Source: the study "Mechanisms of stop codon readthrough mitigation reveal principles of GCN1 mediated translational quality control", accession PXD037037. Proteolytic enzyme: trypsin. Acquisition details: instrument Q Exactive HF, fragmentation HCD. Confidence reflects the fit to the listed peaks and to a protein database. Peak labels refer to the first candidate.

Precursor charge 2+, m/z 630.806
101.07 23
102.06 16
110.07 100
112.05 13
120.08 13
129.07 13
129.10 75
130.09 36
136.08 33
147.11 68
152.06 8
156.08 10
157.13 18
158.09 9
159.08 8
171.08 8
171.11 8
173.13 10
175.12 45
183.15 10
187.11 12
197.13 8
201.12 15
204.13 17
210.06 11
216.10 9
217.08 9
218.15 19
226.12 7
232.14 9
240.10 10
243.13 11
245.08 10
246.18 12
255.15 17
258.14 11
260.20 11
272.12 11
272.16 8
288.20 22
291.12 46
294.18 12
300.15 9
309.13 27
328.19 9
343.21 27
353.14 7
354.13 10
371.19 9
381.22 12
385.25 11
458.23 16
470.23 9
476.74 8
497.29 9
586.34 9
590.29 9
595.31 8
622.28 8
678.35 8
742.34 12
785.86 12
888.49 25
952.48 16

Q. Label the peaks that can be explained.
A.
147.11 y1 +K
218.15 y2 +A
381.22 y3 +Y
595.31 y5 +VD
742.34 y6 +M(ox)
952.48 y8 +PI
476.74 y8²⁺
309.13 b3 +GNH
129.10 y1-H2O
130.09 y1-NH3
201.12 y2-NH3
678.35 y6-CH4SO
291.12 b3-H2O
622.28 prec-NH3²⁺
110.07 imm. H
136.08 imm. Y

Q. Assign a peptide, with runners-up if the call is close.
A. GNHPIM(ox)VDYAK (near certain)

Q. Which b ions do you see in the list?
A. b3.

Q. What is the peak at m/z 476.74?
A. The signal at m/z 476.74 is annotated y8²⁺: the last 8 residues (PIMVDYAK), charge 2+.